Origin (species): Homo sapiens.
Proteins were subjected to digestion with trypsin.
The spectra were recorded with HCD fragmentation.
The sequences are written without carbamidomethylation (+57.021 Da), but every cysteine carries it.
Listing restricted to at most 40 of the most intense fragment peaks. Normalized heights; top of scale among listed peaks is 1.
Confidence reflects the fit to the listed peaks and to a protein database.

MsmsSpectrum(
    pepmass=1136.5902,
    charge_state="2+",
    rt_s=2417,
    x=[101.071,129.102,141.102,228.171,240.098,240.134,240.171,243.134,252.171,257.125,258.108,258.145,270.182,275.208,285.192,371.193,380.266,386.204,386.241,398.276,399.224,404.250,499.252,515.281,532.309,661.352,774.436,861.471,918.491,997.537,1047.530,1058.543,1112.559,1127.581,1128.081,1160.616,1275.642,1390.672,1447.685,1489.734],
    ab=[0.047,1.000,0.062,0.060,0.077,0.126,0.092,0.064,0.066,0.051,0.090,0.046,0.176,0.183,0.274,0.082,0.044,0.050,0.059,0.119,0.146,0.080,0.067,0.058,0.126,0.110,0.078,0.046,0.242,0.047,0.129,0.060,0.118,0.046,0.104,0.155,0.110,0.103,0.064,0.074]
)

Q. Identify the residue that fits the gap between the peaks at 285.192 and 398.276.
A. Gap of 113.084 observed, consistent with residue mass 113.084 for leucine or isoleucine (L/I).

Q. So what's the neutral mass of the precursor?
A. 2271.166 Da; that is (m/z − 1.00728) times 2.

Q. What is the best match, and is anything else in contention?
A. {"[Carbamyl]-IKLEQQVDDLEGSLEQEKK": 0.99}

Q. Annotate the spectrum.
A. a1 at 129.102 | b2 at 285.192 | y8 at 918.491 | y2 at 275.208 | y10 at 1160.616 | y9 at 1047.530 | y4 at 532.309 | int. EK-H2O at 240.134 | b3 at 398.276 | b9 at 1112.559 | y5 at 661.352 | y11 at 1275.642 | precursor-NH3^2 at 1128.081 | y12 at 1390.672 | int. EQ at 258.108 | int. LEQ at 371.193 | y3 at 404.250 | y6 at 774.436 | int. EQ-H2O at 240.098 | y13 at 1489.734 | int. LEQQ at 499.252 | int. LE at 243.134 | y18^2 at 1058.543 | y3-H2O at 386.241 | y4-NH3 at 515.281 | int. QQ at 257.125 | int. QEK at 386.204 | imm(Q) at 101.071 | b8 at 997.537 | precursor-H2O^2 at 1127.581 | y7 at 861.471 | int. EK at 258.145 | b3-H2O at 380.266

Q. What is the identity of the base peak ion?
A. The peak at m/z 129.102 is a1: the first residue (I), charge 1+, minus CO.

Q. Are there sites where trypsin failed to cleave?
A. 2 missed, following K2 and K18.